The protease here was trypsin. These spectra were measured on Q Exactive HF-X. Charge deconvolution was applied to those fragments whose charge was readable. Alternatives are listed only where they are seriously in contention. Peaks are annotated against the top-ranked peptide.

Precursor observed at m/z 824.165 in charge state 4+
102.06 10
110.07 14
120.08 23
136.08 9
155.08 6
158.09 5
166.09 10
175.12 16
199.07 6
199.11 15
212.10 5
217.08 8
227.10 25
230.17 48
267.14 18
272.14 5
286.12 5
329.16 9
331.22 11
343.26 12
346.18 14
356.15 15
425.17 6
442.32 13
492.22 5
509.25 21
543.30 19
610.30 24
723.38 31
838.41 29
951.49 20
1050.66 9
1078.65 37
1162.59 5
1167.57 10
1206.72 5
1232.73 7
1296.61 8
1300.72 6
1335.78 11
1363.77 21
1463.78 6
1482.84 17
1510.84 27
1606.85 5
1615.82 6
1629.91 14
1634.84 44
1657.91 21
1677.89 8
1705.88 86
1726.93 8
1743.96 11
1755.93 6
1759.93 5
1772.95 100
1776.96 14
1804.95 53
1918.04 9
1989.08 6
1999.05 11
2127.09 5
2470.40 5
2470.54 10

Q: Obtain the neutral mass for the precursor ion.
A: The calculation (m/z − 1.00728) × 4 returns 3292.631 Da.

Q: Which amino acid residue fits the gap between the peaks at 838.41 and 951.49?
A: A difference of 113.08 is observed; it matches leucine or isoleucine (L/I), residue mass 113.08.

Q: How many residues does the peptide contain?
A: Length: 24 residues.

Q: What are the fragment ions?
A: 175.12 y1 +R, 346.18 y3 +GN, 509.25 y4 +Y, 610.30 y5 +T, 723.38 y6 +L, 838.41 y7 +D, 951.49 y8 +L, 1167.57 y10 +SE, 1296.61 y11 +E, 1078.65 b5, 1232.73 b7 +PG, 1363.77 b8 +M, 1510.84 b9 +F, 1657.91 b10 +F, 2127.09 b14, 158.09 y1-NH3, 272.14 y2-NH3, 329.16 y3-NH3, 492.22 y4-NH3, 1050.66 a5, 1335.78 a8, 1482.84 a9, 1629.91 a10, 286.12 int PGM, 356.15 int PEE, 102.06 imm E, 120.08 imm F, 136.08 imm Y, 230.17 cleaved tag

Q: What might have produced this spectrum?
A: MMTK(+229.16)K(+229.16)PGMFFNPEESELDLTYGNR
ID confidence: almost certain, 99%
Other possibilities: none

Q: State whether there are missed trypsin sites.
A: The sequence shows 1: after K4.